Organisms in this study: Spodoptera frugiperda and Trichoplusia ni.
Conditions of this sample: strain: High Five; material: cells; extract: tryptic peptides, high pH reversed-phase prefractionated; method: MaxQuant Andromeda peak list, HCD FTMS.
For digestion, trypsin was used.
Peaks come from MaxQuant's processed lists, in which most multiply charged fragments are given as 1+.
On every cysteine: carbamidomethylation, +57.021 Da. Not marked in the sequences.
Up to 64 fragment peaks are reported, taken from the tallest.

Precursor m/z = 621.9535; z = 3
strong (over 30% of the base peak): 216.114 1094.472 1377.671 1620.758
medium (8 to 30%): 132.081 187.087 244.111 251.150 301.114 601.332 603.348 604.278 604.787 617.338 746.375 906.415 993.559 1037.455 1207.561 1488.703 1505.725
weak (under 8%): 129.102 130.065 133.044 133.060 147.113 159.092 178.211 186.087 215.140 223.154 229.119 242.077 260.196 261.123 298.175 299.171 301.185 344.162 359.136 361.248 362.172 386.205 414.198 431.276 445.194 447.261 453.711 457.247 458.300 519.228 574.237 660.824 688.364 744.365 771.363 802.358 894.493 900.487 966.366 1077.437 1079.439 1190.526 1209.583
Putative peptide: GWDQGLIGMCEGEQRK
Certainty: 0.99
Molecular formula: C77H122N24O26S2 | Calculated mass: 1862.8404 Da | Error: -0.9 ppm | Matched intensity: 73% | Cleavages seen: 12 of 15 | Observed mass: 1862.839 Da | Residues the ladder does not order: G1-W2, G12-E13, Q14-R15
Matched peaks:
147.113 → y1+
431.276 → y3+
617.338 → y5+
746.375 → y6+
906.415 → y7+
453.711 → y7++
1037.455 → y8+
519.228 → y8++
1094.472 → y9+
1207.561 → y10+
604.278 → y10++
660.824 → y11++
1377.671 → y12+
1505.725 → y13+
1620.758 → y14+
244.111 → b2+
359.136 → b3+
129.102 → y1-H2O+
445.194 → y7-NH3++
1077.437 → y9-NH3+
1190.526 → y10-NH3+
1488.703 → y13-NH3+
744.365 → y13-H2O++
802.358 → y14-NH3++
216.114 → a2+
186.087 → int. QG
299.171 → int. QGL
301.114 → int. DQG
414.198 → int. DQGL
133.044 → immonium C(cam)
159.092 → immonium W